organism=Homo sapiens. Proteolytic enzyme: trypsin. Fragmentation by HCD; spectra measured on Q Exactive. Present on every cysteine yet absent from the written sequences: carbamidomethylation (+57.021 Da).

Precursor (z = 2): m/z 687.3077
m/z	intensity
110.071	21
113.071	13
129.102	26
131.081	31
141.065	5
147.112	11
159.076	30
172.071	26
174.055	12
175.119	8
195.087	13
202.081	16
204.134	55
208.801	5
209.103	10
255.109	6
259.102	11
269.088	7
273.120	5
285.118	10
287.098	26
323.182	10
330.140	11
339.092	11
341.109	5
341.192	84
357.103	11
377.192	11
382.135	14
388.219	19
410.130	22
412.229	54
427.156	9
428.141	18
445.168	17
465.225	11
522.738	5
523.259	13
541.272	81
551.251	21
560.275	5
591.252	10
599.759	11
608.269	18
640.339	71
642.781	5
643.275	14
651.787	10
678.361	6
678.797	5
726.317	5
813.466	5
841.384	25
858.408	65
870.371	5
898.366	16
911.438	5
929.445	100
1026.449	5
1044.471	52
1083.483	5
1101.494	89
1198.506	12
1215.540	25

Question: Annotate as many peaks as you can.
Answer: 929.445: y8; 1101.494: y10; 341.192: y3; 541.272: y5; 640.339: y6; 858.408: y7; 204.134: y2; 412.229: y4; 1044.471: y9; 131.081: a2; 159.076: b2; 129.102: y1-18; 287.098: internal NGD; 172.071: internal NG; 841.384: y7-17; 1215.540: y11; 551.251: y10^2+; 110.071: imm. H; 428.141: b5-17; 608.269: y11^2+; 445.168: b5; 202.081: internal SN; 643.275: y12-17^2+; 523.259: y5-18; 195.087: internal HG; 1198.506: y11-17; 147.112: y1; 330.140: b4; 259.102: internal SNG; 465.225: y8^2+; 599.759: y11-17^2+; 323.182: y3-18; 209.103: internal AH; 651.787: y12^2+; 427.156: b5-18; 255.109: b3-18; 1083.483: y10-18; 678.797: prec-17^2+; 911.438: y8-18; 273.120: b3; 642.781: y12-18^2+; 141.065: b2-18; 522.738: y9^2+

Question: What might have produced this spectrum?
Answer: ASNGDAW[+31.9898]VEAHGK
Posterior probability: 90%

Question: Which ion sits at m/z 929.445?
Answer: Ion: y8. m/z: 929.445. Corresponds to the last 8 residues (AWVEAHGK), charge 1+.

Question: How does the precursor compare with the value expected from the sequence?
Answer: The calculated value is m/z 687.3077, and the resulting error is +0.1 ppm.

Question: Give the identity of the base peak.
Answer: m/z 929.445 represents y8, namely the last 8 residues (AWVEAHGK), charge 1+.

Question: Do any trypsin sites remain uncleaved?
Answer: There are none.